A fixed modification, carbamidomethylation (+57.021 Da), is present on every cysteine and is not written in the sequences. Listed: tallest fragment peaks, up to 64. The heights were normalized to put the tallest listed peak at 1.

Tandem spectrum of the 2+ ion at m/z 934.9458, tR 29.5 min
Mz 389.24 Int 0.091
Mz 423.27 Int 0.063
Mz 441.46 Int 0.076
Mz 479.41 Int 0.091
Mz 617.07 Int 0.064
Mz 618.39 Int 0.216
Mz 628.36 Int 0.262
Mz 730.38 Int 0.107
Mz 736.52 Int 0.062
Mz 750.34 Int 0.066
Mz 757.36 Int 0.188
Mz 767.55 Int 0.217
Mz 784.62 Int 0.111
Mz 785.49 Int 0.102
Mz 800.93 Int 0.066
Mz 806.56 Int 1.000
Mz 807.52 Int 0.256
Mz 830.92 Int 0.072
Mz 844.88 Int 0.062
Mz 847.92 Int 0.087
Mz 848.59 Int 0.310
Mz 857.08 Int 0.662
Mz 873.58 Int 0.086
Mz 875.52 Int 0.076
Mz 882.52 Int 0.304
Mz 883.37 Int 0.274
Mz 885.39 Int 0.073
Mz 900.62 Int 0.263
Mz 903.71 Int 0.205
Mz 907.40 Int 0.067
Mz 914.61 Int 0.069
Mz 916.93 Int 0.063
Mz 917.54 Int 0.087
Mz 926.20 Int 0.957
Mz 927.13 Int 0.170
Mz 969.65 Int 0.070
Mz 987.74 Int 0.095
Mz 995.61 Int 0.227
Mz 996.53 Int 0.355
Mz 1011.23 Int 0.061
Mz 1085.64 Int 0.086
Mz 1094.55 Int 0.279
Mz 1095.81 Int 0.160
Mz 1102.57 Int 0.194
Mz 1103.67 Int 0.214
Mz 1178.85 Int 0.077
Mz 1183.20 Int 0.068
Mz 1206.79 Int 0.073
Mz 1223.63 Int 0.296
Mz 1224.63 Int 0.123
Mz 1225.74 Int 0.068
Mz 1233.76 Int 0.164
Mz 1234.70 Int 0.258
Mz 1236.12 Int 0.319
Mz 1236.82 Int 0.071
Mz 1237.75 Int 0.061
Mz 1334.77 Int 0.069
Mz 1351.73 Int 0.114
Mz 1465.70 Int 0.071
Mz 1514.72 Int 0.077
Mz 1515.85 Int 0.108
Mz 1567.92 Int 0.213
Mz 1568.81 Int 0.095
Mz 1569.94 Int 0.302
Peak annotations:
* 479.41 = y5
* 618.39 = a6
* 628.36 = b6-H2O
* 750.34 = y7-NH3
* 757.36 = b7-H2O
* 767.55 = y7
* 806.56 = y14 2+
* 857.08 = y15 2+
* 882.52 = y8
* 885.39 = y16 2+
* 926.20 = prec-H2O 2+
* 969.65 = b9-H2O
* 987.74 = b9
* 995.61 = y9
* 1085.64 = b10-NH3
* 1094.55 = y10
* 1102.57 = b10
* 1206.79 = y11-NH3
* 1223.63 = y11
* 1224.63 = y11 13C
* 1334.77 = y12-NH3
* 1351.73 = y12
* 1514.72 = y13
Candidates, best first:
* VGTPYQEVIDQCGGFAK (prob. 99%)
Explained intensity: 51%
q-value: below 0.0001
Taxon: Eubacterium limosum
Stretches of unproven order: Q11-C12, G13-K17

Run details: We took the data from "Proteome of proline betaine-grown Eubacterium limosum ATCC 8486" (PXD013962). Sample origin: Eubacterium limosum. Conditions of this sample: strain: ATCC 8486; material: cells; medium: defined medium with 50 mM proline betaine; treatment: growth substrate proline betaine. The peptides come from proteins digested with trypsin. Source instrument: Orbitrap Fusion. The fragment scans are low resolution (about ±0.5 m/z).